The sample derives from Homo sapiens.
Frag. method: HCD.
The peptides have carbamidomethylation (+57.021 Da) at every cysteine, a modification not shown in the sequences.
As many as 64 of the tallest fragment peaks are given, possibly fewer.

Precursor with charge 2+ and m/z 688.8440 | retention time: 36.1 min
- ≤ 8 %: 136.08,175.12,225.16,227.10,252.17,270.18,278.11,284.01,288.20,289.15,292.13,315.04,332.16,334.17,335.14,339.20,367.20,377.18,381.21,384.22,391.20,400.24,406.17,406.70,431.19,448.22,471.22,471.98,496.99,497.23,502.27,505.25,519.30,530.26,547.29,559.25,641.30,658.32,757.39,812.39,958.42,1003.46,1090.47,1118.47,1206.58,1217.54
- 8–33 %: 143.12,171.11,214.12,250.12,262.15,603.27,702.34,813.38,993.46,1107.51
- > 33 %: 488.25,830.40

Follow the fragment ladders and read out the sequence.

Precursor m/z = 688.8440, charge = 2+, neutral mass = 1375.673 Da.

y ions read from the C-terminal end; the starting point is water plus a proton (19.018):
y1 175.12: +156.10 = R
y2 262.15: +87.03 = S
y3 391.20: +129.05 = E
y4 488.25: +97.05 = P
y5 603.27: +115.02 = D
y6 702.34: +99.07 = V
y7 830.40: +128.06 = Q
y8 993.46: +163.06 = Y
y9 1107.51: +114.05 = N
y10 1206.58: +99.07 = V
Delta mass, final y ion to intact peptide (MH+): 170.10 = possibly A + V, or G + L/I

b series, reading in from the N-terminus, initial value a proton (1.007):
b2 171.11: +170.10 = possibly A + V, or G + L/I
b3 270.18: +99.07 = V
b4 384.22: +114.04 = N
b5 547.29: +163.07 = Y

From these steps alone: (170.10 Da)VNYQVDPESR.

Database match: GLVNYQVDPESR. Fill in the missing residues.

- GL: calculated 170.106, observed 170.10
Whole peptide: calculated 1375.673 Da, measured 1375.673.

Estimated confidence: 0.99
Fragment matches:
  136.08 immonium Y
  143.12 a(2)
  171.11 b(2)
  175.12 y(1)
  214.12 VN internal
  227.10 PE internal
  250.12 NY-CO internal
  252.17 b(3)-H2O
  262.15 y(2)
  270.18 b(3)
  278.11 NY internal
  292.13 YQ internal
  367.20 b(4)-NH3
  377.18 VNY internal
  384.22 b(4)
  391.20 y(3)
  406.17 NYQ internal
  406.70 y(7)-H2O 2+
  471.22 y(4)-NH3
  488.25 y(4)
  497.23 y(8) 2+
  519.30 a(5)
  530.26 b(5)-NH3
  547.29 b(5)
  603.27 y(5)
  658.32 b(6)-NH3
  702.34 y(6)
  757.39 b(7)-NH3
  812.39 y(7)-H2O
  813.38 y(7)-NH3
  830.40 y(7)
  993.46 y(8)
  1090.47 y(9)-NH3
  1107.51 y(9)
  1206.58 y(10)